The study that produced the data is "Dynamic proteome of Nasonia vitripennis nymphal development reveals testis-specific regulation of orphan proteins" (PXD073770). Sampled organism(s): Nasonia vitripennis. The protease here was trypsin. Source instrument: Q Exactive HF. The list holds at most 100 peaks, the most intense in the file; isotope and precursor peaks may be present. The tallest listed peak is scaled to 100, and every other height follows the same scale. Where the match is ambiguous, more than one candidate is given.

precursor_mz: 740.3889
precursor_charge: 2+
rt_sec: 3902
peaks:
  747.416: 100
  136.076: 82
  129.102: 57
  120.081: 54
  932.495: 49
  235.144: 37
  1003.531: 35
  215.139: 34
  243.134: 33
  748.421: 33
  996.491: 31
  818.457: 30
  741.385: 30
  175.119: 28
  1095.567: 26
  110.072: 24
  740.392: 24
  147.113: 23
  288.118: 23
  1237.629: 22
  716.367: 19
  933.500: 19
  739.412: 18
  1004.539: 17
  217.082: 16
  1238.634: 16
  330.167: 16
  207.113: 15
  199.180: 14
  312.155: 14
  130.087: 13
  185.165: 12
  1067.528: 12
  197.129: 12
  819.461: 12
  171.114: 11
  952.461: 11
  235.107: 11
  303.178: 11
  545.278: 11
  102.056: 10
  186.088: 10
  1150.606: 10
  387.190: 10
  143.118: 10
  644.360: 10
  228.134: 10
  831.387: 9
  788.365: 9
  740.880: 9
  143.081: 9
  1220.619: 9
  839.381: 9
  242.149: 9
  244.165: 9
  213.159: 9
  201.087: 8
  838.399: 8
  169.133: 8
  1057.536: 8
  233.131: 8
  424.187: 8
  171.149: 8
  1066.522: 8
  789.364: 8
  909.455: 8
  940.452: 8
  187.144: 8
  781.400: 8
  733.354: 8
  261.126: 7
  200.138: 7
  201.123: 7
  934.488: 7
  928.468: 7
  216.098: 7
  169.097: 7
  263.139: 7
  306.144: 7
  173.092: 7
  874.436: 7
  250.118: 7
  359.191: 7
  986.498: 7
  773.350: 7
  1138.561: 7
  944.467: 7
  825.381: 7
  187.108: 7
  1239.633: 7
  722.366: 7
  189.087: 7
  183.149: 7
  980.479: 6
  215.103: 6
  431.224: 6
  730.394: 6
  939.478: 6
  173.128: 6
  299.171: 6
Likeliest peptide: LESFANAPFTVQR (high, 90%)
Mods: none | Formula: C67H102N18O20 | Monoisotopic mass: 1478.7518 Da | Error: +7.7 ppm | Matched intensity: 39% | Cleavages seen: 8 of 12 | Observed mass: 1478.763 Da | Residues whose order the peaks leave open: L1-E2, P8-V11
Assignments:
  102.056 immonium E
  120.081 immonium F
  175.119 y1
  215.139 a2
  243.134 b2
  303.178 y2
  306.144 internal SFA
  312.155 b3-H2O
  330.167 b3
  730.394 y6-NH3
  733.354 b7
  747.416 y6
  748.421 y6 isotope
  818.457 y7
  819.461 y7 isotope
  932.495 y8
  933.500 y8 isotope
  986.498 y9-NH3
  1003.531 y9
  1004.539 y9 isotope
  1150.606 y10
  1220.619 y11-NH3
  1237.629 y11
  1238.634 y11 isotope
  1239.633 y11 2nd isotope